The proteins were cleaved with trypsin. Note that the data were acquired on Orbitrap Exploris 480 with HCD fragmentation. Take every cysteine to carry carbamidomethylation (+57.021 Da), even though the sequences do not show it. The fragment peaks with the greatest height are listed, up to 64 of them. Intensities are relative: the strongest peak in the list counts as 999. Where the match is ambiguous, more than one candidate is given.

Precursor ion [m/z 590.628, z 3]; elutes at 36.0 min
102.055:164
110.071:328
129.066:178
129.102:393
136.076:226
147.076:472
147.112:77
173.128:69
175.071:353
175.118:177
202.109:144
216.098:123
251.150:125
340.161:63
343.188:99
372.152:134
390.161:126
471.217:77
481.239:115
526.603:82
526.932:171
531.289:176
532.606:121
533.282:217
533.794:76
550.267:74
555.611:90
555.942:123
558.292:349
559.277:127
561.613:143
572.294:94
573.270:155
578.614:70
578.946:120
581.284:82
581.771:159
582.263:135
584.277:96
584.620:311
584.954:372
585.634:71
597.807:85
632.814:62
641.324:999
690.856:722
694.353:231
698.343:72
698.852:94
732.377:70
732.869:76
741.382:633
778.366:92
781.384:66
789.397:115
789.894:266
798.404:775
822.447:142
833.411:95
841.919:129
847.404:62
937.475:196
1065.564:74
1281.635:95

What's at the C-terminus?
Arginine, i.e. R.

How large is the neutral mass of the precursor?
The value is 1768.862 Da, the product of (m/z − 1.00728) and 3.

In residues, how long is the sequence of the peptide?
Peptide length = 15 residues.

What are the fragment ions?
mz,ion
175.118,y1 +R
531.289,y4 +NLE
694.353,y5 +Y
822.447,y6 +K
937.475,y7 +D
1065.564,y8 +K
533.282,y8^2+
597.807,y9^2+ +E
1281.635,y10 +S
641.324,y10^2+
690.856,y11^2+ +V
741.382,y12^2+ +T
798.404,y13^2+ +N
532.606,y13^3+
841.919,y14^2+ +S
561.613,y14^3+
175.071,b2 +SS
390.161,b4 +NT
833.411,b8
632.814,y10-NH3^2+
732.377,y12-H2O^2+
732.869,y12-NH3^2+
789.397,y13-H2O^2+
789.894,y13-NH3^2+
372.152,b4-H2O
471.217,b5-H2O
147.076,a2
584.620,prec-H2O^3+
584.954,prec-NH3^3+
216.098,int NT
102.055,imm E
136.076,imm Y

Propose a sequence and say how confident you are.
SSNTVSEKDKYNLER
Posterior probability: 99%